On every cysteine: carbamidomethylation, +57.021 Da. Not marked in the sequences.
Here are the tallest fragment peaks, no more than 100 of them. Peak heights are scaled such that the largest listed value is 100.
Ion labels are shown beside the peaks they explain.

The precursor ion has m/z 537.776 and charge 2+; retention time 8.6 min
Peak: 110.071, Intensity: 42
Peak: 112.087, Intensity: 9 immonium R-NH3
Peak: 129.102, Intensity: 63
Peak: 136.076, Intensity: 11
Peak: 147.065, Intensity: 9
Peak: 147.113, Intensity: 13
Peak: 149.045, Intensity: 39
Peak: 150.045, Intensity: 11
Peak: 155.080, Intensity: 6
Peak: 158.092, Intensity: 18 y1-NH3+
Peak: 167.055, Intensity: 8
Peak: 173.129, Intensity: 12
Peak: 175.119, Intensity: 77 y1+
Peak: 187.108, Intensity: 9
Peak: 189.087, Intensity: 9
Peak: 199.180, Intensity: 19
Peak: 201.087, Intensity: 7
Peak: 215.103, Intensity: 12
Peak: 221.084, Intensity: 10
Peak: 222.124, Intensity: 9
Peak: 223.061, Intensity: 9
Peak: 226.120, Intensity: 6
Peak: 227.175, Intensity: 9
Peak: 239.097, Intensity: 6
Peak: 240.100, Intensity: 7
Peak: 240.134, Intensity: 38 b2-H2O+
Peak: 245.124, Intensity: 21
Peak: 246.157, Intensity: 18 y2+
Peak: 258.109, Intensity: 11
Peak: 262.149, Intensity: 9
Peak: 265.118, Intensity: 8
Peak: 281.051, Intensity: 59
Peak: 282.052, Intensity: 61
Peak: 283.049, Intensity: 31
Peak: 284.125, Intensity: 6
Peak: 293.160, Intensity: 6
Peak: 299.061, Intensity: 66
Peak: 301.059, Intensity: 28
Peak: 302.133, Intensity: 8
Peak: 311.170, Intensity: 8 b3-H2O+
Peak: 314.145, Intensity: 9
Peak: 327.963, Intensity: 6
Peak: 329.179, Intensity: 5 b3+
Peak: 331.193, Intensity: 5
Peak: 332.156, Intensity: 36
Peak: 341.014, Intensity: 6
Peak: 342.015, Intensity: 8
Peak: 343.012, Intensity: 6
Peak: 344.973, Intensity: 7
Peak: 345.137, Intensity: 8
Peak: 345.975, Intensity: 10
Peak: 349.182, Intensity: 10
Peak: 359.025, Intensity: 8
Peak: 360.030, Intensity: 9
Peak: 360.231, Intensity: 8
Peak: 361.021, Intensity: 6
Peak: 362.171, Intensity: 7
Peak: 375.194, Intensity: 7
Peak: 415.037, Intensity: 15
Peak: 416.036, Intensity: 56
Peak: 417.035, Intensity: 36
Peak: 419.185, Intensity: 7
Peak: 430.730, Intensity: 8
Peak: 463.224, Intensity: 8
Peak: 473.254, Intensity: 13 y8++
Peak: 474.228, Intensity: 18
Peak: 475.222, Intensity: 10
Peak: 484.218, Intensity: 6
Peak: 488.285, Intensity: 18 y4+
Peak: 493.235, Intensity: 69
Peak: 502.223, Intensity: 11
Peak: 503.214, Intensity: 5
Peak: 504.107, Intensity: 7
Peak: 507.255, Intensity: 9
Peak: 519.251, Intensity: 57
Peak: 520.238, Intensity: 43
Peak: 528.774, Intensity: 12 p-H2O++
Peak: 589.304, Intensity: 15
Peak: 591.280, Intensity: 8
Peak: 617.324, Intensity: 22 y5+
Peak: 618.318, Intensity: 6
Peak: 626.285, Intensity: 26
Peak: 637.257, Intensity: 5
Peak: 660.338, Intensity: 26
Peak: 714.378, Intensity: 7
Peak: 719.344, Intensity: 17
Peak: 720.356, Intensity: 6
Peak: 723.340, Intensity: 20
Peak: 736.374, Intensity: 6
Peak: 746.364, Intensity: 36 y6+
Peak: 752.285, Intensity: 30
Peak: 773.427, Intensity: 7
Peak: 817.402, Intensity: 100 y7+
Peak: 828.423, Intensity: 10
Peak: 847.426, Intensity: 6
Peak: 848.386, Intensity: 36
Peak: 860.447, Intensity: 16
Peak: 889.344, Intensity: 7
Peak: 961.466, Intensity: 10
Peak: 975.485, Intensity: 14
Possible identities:
* Q(deam)KAEEELAR [0.50]
* EKAEELEAR [0.50]
Another sequence also explains some of the peaks.

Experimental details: Sample organism: Bos taurus. Sample details: strain: Holstein; material: rumen epithelium. The protease used was trypsin. Instrument: Q Exactive HF (fragmentation by HCD).